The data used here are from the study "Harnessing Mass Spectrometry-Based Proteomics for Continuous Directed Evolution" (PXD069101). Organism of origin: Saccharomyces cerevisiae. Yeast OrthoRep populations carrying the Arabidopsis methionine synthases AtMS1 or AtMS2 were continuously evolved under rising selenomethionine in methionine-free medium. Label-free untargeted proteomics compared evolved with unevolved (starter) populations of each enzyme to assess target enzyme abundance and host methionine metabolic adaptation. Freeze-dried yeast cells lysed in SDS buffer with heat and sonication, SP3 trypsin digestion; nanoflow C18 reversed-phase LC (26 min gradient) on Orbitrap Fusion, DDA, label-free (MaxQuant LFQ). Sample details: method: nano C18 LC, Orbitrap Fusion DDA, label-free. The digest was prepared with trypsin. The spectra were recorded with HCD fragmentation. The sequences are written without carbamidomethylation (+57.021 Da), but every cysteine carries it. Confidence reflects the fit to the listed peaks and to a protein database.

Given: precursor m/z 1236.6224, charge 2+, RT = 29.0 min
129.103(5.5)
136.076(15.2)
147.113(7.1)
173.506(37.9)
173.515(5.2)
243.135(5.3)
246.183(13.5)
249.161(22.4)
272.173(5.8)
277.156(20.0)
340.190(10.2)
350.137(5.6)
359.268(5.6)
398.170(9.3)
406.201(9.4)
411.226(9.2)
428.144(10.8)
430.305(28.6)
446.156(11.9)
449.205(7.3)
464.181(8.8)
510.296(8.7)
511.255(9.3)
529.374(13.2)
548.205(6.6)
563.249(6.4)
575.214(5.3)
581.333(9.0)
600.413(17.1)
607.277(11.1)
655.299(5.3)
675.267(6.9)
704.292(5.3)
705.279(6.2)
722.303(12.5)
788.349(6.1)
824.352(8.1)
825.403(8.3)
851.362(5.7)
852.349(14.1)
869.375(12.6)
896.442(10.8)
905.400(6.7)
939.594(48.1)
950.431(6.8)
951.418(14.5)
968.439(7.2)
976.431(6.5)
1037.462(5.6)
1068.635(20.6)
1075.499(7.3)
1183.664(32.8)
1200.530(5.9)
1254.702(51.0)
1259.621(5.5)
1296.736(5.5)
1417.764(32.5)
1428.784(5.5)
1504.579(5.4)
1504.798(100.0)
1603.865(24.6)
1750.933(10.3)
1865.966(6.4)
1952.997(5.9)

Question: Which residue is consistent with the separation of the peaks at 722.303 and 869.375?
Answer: A difference of 147.072 is observed; it matches phenylalanine (F), residue mass 147.068.

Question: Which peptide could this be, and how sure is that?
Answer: YLENSDFVSYADEPLEAVAIVK [very high]

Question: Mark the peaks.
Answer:
129.103 y1-18
136.076 imm. Y
147.113 y1
243.135 int LE
246.183 y2
249.161 a2
277.156 b2
340.190 int EPL
350.137 int SDF
359.268 y3
406.201 b3
411.226 int PLEA
430.305 y4
446.156 int ENSD
449.205 int SDFV
464.181 int NSDF
510.296 int PLEAV
529.374 y5
581.333 int PLEAVA
600.413 y6
607.277 b5
704.292 b6-18
705.279 b6-17
722.303 b6
851.362 b7-18
852.349 b7-17
869.375 b7
939.594 y9
950.431 b8-18
951.418 b8-17
968.439 b8
1037.462 b9-18
1068.635 y10
1183.664 y11
1200.530 b10-18
1254.702 y12
1417.764 y13
1504.798 y14
1603.865 y15
1750.933 y16
1865.966 y17
1952.997 y18

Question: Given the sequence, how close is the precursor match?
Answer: Error in ppm: +7.9 (calculated m/z 1236.6127).